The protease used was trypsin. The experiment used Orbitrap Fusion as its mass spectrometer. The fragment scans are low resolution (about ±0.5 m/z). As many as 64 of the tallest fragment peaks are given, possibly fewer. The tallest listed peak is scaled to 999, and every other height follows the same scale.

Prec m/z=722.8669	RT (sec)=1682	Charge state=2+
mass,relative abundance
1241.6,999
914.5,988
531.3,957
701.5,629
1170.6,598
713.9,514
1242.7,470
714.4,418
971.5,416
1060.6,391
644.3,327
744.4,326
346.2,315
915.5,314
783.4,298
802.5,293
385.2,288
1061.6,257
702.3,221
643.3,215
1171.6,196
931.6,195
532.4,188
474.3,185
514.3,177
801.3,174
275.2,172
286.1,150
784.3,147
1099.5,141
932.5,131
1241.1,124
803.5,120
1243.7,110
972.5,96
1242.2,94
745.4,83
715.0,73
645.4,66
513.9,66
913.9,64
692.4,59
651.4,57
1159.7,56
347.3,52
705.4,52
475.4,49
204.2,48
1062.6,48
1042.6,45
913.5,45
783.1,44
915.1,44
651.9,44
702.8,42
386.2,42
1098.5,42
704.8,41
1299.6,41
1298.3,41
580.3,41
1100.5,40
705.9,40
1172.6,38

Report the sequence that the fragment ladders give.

The precursor ion (m/z 722.8669, charge 2+) has a neutral mass of 1443.719 Da.

y ladder (C-terminus first), start = water + proton (19.018):
y2 204.2: +185.2 = a gap consistent with A + N, or G + K/Q
y3 275.2: +71.0 = A
y4 346.2: +71.0 = A
y5 474.3: +128.1 = K/Q
y6 531.3: +57.0 = G
y7 644.3: +113.0 = L/I
y8 701.5: +57.2 = G
y9 802.5: +101.0 = T
y10 931.6: +129.1 = E
y11 1060.6: +129.0 = E
y12 1159.7: +99.1 = V
MH+ minus the last y ion: 285.0 = a gap consistent with E + R, or V + W

b series read N-terminus first; origin at a proton (1.007):
b 286.1: +285.1 = a gap consistent with E + R, or V + W
b 385.2: +99.1 = V
b 514.3: +129.1 = E
b 643.3: +129.0 = E
b 744.4: +101.1 = T
b 801.3: +56.9 = G
b 914.5: +113.2 = L/I
b 971.5: +57.0 = G
b 1099.5: +128.0 = K/Q
b 1170.6: +71.1 = A
b 1241.6: +71.0 = A
Remaining mass between the last b ion and MH+ - H2O: 185.1 = a gap consistent with A + N, or G + K/Q

Sequence with mass gaps: {285.1}VEETGLG(K/Q)AA{185.2}. Each L may be isoleucine.

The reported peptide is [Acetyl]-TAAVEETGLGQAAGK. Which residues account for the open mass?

[Acetyl]-TAA weighs 285.132, for the gap of 285.1.
GK weighs 185.116, for the gap of 185.2.
Calculated mass 1443.721 Da; observed 1443.719 Da.

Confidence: 0.99
Peak annotations:
204.2  y2
275.2  y3
286.1  b3
346.2  y4
385.2  b4
386.2  b4 isotope
474.3  y5
475.4  y5 isotope
514.3  b5
531.3  y6
532.4  y6 isotope
580.3  y12²⁺
643.3  b6
644.3  y7
645.4  y7 isotope
651.4  y14²⁺
701.5  y8
702.3  y8 isotope
713.9  parent-H2O²⁺
744.4  b7
745.4  b7 isotope
783.4  b8-H2O
784.3  b8-H2O isotope
801.3  b8
802.5  y9
803.5  y9 isotope
913.5  y10-H2O
914.5  b9
931.6  y10
932.5  y10 isotope
971.5  b10
972.5  b10 isotope
1042.6  y11-H2O
1060.6  y11
1061.6  y11 isotope
1099.5  b11
1100.5  b11 isotope
1159.7  y12
1170.6  b12
1171.6  b12 isotope
1241.6  b13